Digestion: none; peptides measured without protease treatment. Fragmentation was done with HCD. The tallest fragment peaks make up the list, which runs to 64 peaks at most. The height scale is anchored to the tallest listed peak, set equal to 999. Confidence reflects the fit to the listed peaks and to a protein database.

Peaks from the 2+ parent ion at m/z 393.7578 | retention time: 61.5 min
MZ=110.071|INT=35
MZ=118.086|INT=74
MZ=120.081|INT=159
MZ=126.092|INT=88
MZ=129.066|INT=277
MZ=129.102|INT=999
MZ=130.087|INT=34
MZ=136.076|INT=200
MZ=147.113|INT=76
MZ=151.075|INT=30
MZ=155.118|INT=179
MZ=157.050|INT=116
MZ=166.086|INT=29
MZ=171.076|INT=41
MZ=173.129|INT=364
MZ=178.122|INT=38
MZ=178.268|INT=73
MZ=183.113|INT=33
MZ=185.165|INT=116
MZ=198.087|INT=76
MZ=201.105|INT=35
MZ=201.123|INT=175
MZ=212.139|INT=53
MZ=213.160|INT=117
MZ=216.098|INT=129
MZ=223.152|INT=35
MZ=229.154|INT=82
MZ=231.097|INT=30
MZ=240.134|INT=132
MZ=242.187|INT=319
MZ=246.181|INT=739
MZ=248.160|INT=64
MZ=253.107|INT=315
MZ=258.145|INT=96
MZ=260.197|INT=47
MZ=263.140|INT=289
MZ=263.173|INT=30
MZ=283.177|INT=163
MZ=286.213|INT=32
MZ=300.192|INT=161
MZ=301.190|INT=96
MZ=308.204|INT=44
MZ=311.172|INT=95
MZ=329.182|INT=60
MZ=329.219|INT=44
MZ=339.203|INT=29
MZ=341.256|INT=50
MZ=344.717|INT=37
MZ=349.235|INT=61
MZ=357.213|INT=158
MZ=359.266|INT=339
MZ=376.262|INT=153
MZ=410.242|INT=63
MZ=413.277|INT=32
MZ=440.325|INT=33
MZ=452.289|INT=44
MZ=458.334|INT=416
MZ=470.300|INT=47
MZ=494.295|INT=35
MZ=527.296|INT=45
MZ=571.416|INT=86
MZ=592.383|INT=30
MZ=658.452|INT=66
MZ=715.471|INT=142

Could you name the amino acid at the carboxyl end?
Valine, symbol V.

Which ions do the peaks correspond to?
- y2, 246.181
- y4, 458.334
- y3, 359.266
- b2, 129.066
- internal-SIV, 300.192
- internal-GSIV, 357.213
- y7, 715.471
- internal-GSI-H2O, 240.134
- b3, 216.098
- a4, 301.190
- internal-GSI, 258.145
- b4-H2O, 311.172
- y5, 571.416
- y2-NH3, 229.154
- b3-H2O, 198.087
- y1, 118.086
- y6, 658.452
- b5-H2O, 410.242
- y7-H2O 2+, 349.235
- b4, 329.182
- y3-H2O, 341.256
- y4-H2O, 440.325
- y5 2+, 286.213
- internal-SIVL, 413.277

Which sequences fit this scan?
AGSIVLKV - 95%

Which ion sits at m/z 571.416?
mz=571.416; ion=y5; description=the last 5 residues (IVLKV), charge 1+

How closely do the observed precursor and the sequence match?
The m/z should be 393.7578 in theory, so the error is -0.1 ppm.

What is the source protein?
Actin-related protein 2/3 complex subunit 5 (ARPC5, O15511), residues 75 to 82.

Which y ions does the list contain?
y1, y2, y3, y4, y5, y6 and y7.